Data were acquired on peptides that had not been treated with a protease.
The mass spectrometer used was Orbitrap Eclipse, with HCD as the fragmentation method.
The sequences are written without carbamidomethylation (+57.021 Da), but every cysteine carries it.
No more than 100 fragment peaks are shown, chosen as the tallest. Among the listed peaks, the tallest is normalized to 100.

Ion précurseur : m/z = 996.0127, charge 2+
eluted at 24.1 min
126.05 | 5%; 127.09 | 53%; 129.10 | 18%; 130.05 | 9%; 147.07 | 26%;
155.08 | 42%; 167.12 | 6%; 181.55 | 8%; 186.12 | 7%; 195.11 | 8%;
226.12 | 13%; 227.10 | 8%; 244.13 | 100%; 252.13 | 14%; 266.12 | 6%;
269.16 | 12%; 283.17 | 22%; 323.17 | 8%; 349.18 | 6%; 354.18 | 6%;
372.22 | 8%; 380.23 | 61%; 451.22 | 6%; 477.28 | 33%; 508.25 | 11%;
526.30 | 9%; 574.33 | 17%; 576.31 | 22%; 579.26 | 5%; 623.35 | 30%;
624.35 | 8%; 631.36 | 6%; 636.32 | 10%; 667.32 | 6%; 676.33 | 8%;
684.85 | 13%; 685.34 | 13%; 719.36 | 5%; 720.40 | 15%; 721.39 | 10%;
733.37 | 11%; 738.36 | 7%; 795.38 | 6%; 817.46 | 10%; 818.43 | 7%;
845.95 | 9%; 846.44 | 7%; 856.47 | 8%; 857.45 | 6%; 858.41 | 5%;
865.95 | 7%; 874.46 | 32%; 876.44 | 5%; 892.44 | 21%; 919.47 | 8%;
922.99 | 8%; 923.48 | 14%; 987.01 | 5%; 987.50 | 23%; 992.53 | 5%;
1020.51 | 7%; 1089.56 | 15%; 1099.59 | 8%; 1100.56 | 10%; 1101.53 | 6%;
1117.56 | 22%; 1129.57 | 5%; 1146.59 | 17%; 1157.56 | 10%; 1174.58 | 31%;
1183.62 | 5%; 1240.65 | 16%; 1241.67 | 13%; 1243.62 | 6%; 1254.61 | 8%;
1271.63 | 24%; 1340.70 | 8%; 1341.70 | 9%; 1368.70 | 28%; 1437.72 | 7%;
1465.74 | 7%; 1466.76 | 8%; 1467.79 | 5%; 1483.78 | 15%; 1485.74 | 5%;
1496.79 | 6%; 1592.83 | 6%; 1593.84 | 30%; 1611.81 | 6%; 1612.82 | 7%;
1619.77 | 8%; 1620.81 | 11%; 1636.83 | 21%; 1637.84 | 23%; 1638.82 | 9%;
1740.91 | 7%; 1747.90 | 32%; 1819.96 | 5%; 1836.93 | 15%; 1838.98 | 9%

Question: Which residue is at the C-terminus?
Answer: Glutamine, symbol Q.

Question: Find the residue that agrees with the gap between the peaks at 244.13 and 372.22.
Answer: gap=128.09; residue=lysine (K); residue mass=128.09

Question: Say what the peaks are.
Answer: 147.07 (y1), 244.13 (y2), 372.22 (y3), 526.30 (y5), 623.35 (y6), 720.40 (y7), 817.46 (y8), 874.46 (y9), 1099.59 (y11), 1483.78 (y15), 1611.81 (y16), 1836.93 (y18), 155.08 (b2), 252.13 (b3), 508.25 (b5), 892.44 (b9), 1117.56 (b11), 1174.58 (b12), 1271.63 (b13), 636.32 (b13++), 1368.70 (b14), 684.85 (b14++), 1465.74 (b15), 733.37 (b15++), 1619.77 (b17), 1747.90 (b18), 922.99 (b19++), 130.05 (y1-NH3), 226.12 (y2-H2O), 227.10 (y2-NH3), 857.45 (y9-NH3), 1466.76 (y15-NH3), 1157.56 (b12-NH3), 1254.61 (b13-NH3), 676.33 (b14-NH3++), 865.95 (b18-NH3++), 127.09 (a2), 1089.56 (a11), 1146.59 (a12), 987.01 (p-H2O++), 987.50 (p-NH3++), 167.12 (internal-PP-CO), 186.12 (internal-GK), 195.11 (internal-PP), 283.17 (internal-PGK), 323.17 (internal-PPQ), 349.18 (internal-GPPP), 354.18 (internal-PQQ), 477.28 (internal-PPPGK), 574.33 (internal-PPPPGK), 923.48 (b19++ isotope), 1612.82 (y16 isotope)

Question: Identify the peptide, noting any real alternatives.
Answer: {"GPPQQGGNRPQGPPPPGKPQ": "99%"}

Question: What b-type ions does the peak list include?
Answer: b2, b3, b5, b9, b11, b12, b13, b14, b15, b17, b18 and b19.

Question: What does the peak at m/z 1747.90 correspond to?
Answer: The signal at m/z 1747.90 corresponds to b18, namely the first 18 residues (GPPQQGGNRPQGPPPPGK), charge 1+.